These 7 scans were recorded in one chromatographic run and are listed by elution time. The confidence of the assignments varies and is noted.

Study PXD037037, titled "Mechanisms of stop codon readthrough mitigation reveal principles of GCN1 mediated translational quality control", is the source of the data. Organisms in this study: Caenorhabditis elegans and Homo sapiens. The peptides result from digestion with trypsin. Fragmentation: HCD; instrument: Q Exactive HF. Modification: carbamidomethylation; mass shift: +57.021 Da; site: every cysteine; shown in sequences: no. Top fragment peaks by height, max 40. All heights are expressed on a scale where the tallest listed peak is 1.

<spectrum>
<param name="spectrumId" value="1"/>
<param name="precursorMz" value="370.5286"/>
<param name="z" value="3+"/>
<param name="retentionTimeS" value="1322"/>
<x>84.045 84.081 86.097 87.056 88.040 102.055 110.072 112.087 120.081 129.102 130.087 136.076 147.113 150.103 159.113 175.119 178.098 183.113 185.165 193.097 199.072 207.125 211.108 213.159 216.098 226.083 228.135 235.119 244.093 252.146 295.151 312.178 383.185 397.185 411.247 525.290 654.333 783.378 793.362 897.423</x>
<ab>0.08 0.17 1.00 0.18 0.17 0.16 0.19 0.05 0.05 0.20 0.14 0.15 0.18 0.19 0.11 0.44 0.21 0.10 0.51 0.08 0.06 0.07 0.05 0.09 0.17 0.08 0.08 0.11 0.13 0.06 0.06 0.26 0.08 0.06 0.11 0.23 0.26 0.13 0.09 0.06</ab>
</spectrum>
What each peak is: 84.045 = immonium E-H2O, 86.097 = immonium L/I, 87.056 = immonium N, 102.055 = immonium E, 110.072 = immonium H, 112.087 = immonium R-NH3, 175.119 = y1, 185.165 = a2, 213.159 = b2, 216.098 = int NE-CO, 226.083 = int NE-H2O, 228.135 = int LN, 244.093 = int NE, 295.151 = y2-NH3, 312.178 = y2, 383.185 = y6-H2O++, 411.247 = y3, 525.290 = y4, 654.333 = y5, 783.378 = y6, 897.423 = y7
Candidate: VLNEENVHR
P(correct): 0.99
Close rivals: none found
Bonds covered: 7 of 8 | Protein's organism: Caenorhabditis elegans | Observed mass: 1108.564 Da | Specificity: one end was not made by the enzyme

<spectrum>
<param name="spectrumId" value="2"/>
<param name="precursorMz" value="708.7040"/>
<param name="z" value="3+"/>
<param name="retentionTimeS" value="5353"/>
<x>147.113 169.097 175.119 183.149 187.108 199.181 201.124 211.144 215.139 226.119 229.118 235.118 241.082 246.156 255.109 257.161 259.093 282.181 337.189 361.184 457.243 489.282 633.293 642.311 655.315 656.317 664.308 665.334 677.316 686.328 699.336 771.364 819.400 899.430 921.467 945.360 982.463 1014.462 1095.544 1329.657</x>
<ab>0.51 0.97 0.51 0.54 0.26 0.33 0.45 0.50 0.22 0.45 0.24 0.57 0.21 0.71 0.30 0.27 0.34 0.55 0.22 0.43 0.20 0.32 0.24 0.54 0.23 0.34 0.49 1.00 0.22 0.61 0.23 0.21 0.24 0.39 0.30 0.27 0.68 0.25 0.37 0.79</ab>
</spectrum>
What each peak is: 147.113 = y1, 169.097 = b2, 282.181 = b3, 489.282 = y4, 665.334 = y11++, 819.400 = y7, 921.467 = y16++, 982.463 = y8, 1095.544 = y9, 1329.657 = y11
Candidate: APLLENGVPHIYNTDEGRK as its M+1 isotope
P(correct): 0.90
Close rivals: none found
Bonds covered: 8 of 18 | Protein's organism: Caenorhabditis elegans | Observed mass: 2123.090 Da (M+1 peak)

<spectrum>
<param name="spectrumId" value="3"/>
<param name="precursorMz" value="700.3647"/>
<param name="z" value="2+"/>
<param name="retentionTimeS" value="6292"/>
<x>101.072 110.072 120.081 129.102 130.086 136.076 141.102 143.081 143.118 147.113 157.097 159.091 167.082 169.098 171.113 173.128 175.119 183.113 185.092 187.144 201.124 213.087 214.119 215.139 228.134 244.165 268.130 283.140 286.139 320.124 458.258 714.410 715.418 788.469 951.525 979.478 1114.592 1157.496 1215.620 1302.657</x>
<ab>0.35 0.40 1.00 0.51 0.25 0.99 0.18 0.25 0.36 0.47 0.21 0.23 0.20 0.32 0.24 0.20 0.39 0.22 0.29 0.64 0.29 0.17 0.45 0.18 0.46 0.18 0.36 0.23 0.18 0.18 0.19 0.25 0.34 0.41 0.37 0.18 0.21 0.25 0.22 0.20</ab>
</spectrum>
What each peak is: 136.076 = immonium Y, 157.097 = a2, 167.082 = b2-H2O, 175.119 = y1, 185.092 = b2, 268.130 = b3-H2O, 286.139 = b3, 788.469 = y7, 951.525 = y8, 1114.592 = y9, 1215.620 = y10, 1302.657 = y11
Candidate: PSTYYSVSLLNR
P(correct): 0.99
Close rivals: none found
Bonds covered: 6 of 11 | Protein's organism: Caenorhabditis elegans | Observed mass: 1398.715 Da

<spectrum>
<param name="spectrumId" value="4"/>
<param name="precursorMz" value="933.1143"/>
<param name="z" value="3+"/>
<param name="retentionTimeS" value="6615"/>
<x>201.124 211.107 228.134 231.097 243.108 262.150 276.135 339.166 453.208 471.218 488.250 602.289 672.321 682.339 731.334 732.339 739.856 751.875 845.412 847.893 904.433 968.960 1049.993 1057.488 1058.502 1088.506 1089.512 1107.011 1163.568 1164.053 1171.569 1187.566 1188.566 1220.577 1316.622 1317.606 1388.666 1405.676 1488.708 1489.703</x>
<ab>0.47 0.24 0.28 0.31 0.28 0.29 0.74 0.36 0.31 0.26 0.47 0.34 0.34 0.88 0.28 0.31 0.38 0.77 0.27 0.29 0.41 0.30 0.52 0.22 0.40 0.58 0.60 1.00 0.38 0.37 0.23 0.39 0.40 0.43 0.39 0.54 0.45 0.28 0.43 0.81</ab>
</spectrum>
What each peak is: 201.124 = a2, 211.107 = b2-H2O, 339.166 = b3-H2O, 453.208 = b4-H2O, 471.218 = b4, 682.339 = y11++, 731.334 = y12-NH3++, 739.856 = y12++, 847.893 = y14++, 904.433 = y15++, 1049.993 = y17++, 1107.011 = y18++, 1163.568 = y19++, 1188.566 = b20-NH3++, 1220.577 = y20++
Candidate: EVQNLNYQLTDDQRQYEAALNDR as its M+1 isotope
P(correct): 0.90
Close rivals: none found
Bonds covered: 8 of 22 | Protein's organism: Caenorhabditis elegans | Observed mass: 2796.321 Da (M+1 peak)

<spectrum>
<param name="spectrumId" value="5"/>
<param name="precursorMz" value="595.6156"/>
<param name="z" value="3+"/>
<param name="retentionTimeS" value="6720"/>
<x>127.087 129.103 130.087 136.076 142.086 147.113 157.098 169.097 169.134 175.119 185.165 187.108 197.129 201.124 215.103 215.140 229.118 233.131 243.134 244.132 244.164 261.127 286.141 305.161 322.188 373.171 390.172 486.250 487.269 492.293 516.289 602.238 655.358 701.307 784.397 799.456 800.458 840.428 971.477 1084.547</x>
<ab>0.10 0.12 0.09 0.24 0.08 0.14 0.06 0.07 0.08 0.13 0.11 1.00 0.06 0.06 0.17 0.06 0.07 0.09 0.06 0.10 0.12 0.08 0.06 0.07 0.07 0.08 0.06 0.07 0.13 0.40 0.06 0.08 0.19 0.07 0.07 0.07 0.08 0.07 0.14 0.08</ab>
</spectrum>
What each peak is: 136.076 = immonium Y, 175.119 = y1, 305.161 = y2-NH3, 322.188 = y2, 492.293 = y4, 602.238 = b5, 655.358 = y5, 701.307 = b6, 784.397 = y6
Candidate: FAMHDVNANEYGIFR as its M+1 isotope
P(correct): 0.99
Close rivals: none found
Bonds covered: 7 of 14 | Protein's organism: Caenorhabditis elegans | Observed mass: 1783.825 Da (M+1 peak)

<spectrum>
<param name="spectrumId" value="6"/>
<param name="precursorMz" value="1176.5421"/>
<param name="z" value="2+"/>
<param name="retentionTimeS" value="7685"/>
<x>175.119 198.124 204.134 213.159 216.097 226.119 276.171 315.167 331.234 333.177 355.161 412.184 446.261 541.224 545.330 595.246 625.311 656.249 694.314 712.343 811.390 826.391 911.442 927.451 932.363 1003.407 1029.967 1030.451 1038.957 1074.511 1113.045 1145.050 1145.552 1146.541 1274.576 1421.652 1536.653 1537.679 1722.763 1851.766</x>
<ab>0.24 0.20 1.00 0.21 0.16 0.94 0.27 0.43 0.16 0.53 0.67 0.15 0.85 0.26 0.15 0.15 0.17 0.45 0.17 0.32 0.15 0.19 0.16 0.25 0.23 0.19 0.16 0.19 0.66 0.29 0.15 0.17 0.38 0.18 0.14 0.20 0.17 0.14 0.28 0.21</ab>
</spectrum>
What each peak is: no ion series assigned
Candidate: unidentified
Observed mass: 2351.070 Da

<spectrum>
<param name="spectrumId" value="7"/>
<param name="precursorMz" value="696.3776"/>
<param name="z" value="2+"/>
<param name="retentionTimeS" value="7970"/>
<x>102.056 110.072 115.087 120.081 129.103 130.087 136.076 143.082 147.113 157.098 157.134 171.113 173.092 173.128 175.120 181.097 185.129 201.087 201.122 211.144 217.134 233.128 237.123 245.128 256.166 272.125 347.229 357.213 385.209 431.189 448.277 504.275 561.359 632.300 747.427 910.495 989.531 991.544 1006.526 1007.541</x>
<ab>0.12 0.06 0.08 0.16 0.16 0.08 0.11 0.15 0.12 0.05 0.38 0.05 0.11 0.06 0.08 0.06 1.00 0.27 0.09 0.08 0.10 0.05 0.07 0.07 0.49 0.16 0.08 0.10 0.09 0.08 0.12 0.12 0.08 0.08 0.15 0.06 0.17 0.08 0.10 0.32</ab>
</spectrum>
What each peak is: 102.056 = immonium E, 115.087 = int AA-CO, 120.081 = immonium F, 129.103 = y1-H2O, 130.087 = y1-NH3, 143.082 = int AA, 147.113 = y1, 157.134 = a2, 173.092 = int AE-CO, 173.128 = int SL-CO, 185.129 = b2, 201.087 = int AE, 201.122 = int SL, 256.166 = b3, 272.125 = int AAE, 347.229 = y3, 357.213 = a4, 385.209 = b4, 448.277 = y4, 504.275 = y9++, 561.359 = y5, 747.427 = y7, 989.531 = y9-H2O, 1007.541 = y9
Candidate: LAAEP[Oxidation]FGELTSLK
P(correct): 0.60
Close rivals: none found
Observed mass: 1390.741 Da